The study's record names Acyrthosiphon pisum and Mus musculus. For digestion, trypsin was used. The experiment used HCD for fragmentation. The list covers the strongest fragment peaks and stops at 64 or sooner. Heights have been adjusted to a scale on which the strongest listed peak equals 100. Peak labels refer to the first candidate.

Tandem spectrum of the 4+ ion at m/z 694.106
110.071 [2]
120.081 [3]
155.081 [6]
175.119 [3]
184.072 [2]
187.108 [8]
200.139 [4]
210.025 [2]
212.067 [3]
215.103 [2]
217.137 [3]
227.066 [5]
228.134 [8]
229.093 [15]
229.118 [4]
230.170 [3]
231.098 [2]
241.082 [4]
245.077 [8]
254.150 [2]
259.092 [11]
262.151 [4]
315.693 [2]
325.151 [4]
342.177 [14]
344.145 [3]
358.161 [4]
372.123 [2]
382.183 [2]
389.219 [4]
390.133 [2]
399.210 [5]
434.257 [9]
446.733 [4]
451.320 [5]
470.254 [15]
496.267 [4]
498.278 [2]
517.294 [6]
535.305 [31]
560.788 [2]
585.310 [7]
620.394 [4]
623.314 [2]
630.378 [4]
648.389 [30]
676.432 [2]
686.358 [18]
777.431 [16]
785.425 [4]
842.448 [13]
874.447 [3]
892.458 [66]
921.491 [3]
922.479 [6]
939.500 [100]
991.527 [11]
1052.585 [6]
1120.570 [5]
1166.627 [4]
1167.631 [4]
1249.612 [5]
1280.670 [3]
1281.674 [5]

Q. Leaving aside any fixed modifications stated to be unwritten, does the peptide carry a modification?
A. Yes. Modification entry: a TMTpro tag on the N-terminus.

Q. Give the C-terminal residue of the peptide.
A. The residue is arginine (R).

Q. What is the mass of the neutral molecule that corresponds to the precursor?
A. 2772.395 Da [(m/z − 1.00728) × 4].

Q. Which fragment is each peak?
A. y9+ 939.50; b5+ 892.46; b2+ 535.31; b3+ 648.39; y6+ 686.36; b4+ 777.43; y9++ 470.25; int NN 229.09; int LNN 342.18; y8+ 842.45; int EE 259.09; b6+ 991.53; b1+ 434.26; int ED 245.08; int LN 228.13; int SV 187.11; y5+ 585.31; int PG 155.08; y9-NH3+ 922.48; b2-H2O+ 517.29; y10+ 1052.59; y3+ 399.21; int ED-H2O 227.07; b7+ 1120.57; b8+ 1249.61; y12+ M+1 1281.67; y11+ M+1 1167.63; y2+ 262.15; b3-H2O+ 630.38; int LN-CO 200.14; int VE 229.12; int EE-H2O 241.08; y7+ 785.43; a3+ 620.39; y11+ 1166.63; int IED 358.16; y12+ 1280.67; y9-H2O+ 921.49; y1+ 175.12; b5-H2O+ 874.45; int EDV 344.15; int DV 215.10; int PGV 254.15; y4+ 498.28; imm. H 110.07; int EEM 390.13; int EE-CO 231.10; int EEM-H2O 372.12; y3-NH3+ 382.18

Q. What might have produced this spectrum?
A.
* (tmtpro)-ETIEDVEEMLNNLPGVTSVHSR [99%]

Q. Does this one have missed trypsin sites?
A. No site was missed.

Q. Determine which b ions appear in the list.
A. b1, b2, b3, b4, b5, b6, b7 and b8.

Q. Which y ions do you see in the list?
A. y1, y2, y3, y4, y5, y6, y7, y8, y9, y10, y11 and y12.

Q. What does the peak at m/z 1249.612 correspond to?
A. The peak at m/z 1249.612 is b8+: the first 8 residues (ETIEDVEE), charge 1+.